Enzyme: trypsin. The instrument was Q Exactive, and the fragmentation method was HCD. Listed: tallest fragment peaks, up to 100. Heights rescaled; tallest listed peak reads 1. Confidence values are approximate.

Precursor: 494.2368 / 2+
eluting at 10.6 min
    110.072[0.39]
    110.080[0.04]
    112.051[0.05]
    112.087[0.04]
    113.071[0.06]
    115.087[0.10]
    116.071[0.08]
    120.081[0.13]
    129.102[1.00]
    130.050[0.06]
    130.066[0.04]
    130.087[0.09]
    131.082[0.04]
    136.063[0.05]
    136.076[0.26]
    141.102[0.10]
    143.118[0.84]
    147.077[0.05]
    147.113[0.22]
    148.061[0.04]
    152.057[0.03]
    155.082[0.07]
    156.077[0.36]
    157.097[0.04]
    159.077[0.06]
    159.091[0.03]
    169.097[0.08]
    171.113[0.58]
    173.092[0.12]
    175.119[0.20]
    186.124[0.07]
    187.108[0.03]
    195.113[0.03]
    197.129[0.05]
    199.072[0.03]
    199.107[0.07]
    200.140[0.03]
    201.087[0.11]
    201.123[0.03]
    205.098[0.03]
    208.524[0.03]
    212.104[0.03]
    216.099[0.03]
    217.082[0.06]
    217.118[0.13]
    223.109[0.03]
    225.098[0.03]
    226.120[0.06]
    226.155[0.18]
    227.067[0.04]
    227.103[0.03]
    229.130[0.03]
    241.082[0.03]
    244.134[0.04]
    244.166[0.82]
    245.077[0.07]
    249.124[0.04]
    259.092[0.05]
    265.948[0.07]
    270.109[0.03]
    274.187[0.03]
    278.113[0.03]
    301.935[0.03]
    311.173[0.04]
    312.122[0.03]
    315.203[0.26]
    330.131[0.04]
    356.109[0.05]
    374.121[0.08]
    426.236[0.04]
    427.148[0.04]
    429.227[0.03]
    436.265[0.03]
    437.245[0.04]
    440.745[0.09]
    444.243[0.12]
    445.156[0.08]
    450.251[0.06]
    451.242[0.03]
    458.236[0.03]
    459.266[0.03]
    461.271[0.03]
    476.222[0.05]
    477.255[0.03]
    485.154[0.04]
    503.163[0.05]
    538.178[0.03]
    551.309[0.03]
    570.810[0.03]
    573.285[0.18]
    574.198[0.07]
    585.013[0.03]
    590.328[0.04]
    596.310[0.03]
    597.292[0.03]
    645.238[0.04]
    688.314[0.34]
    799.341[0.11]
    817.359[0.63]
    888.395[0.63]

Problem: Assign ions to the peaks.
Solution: 147.113 -> y1 +K, 244.166 -> y2 +P, 315.203 -> y3 +A, 444.243 -> y4 +E, 573.285 -> y5 +E, 688.314 -> y6 +D, 817.359 -> y7 +E, 888.395 -> y8 +A, 171.113 -> b2 +VA, 129.102 -> y1-H2O, 130.087 -> y1-NH3, 226.155 -> y2-H2O, 426.236 -> y4-H2O, 799.341 -> y7-H2O, 143.118 -> a2, 141.102 -> int(AP-CO), 169.097 -> int(AP), 173.092 -> int(AE-CO), 201.087 -> int(AE), 217.082 -> int(ED-CO), 227.067 -> int(ED-H2O), 241.082 -> int(EE-H2O), 245.077 -> int(ED), 259.092 -> int(EE), 312.122 -> int(EEA-H2O), 330.131 -> int(EEA), 356.109 -> int(EDE-H2O), 374.121 -> int(EDE), 445.156 -> int(AEDE), 503.163 -> int(EDEE)

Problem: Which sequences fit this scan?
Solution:
  VAEDEEAPK, probability 0.99

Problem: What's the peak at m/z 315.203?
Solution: For m/z 315.203, the assignment is y3: the last 3 residues (APK), charge 1+.